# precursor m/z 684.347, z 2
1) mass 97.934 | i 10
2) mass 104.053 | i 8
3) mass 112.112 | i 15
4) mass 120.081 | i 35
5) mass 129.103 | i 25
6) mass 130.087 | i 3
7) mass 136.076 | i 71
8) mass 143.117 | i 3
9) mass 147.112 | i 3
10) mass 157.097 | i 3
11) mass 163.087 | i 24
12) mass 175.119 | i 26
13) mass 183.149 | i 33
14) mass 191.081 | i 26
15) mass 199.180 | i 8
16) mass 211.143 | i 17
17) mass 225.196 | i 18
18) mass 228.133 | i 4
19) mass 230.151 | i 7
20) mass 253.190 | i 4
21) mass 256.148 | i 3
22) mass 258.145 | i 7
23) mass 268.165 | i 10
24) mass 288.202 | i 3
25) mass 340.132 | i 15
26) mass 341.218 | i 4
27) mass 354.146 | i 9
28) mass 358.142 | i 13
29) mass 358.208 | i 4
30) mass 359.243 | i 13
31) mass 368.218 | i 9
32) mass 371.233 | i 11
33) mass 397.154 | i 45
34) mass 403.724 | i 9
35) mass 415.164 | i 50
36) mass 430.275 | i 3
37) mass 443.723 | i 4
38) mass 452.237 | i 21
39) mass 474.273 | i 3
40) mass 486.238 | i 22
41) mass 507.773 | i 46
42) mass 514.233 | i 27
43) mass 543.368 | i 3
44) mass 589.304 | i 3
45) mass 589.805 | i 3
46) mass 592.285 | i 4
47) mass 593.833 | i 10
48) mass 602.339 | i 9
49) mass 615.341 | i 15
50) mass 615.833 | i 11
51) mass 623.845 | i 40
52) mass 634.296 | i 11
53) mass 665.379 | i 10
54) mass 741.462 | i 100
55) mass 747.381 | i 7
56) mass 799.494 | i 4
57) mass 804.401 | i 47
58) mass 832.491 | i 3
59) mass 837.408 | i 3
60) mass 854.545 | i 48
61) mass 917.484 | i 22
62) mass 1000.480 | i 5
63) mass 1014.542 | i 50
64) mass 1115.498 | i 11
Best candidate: (carb)-FYPLGLC(cam)DAIR (0.85) / none of these (0.15)
Mods: carbamylation on the N-terminus and carbamidomethylation on C7 | Calculated monoisotopic mass: 1366.6704 Da | Explained intensity: 37% | Bond coverage: 9 of 10 | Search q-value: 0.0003 | Residues the ladder does not order: C7-D8
Ions assigned: imm. F at 120.081, imm. Y at 136.076, a1 at 163.087, y1 at 175.119, b1 at 191.081, int(PLG) at 268.165, y2 at 288.202, b2 at 354.146, y3 at 359.243, y9^2 at 507.773, y10^2 at 589.304, y10^2 isotope at 589.805, y5 at 634.296, y6 at 747.381, y7 at 804.401, y8 at 917.484, y9 at 1014.542

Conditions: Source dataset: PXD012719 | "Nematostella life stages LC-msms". The biological material was derived from Nematostella vectensis. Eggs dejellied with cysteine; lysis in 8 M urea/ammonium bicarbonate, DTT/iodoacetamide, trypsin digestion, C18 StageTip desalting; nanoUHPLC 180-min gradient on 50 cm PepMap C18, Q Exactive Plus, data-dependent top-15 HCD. Cleaved with trypsin. Fragmentation: HCD.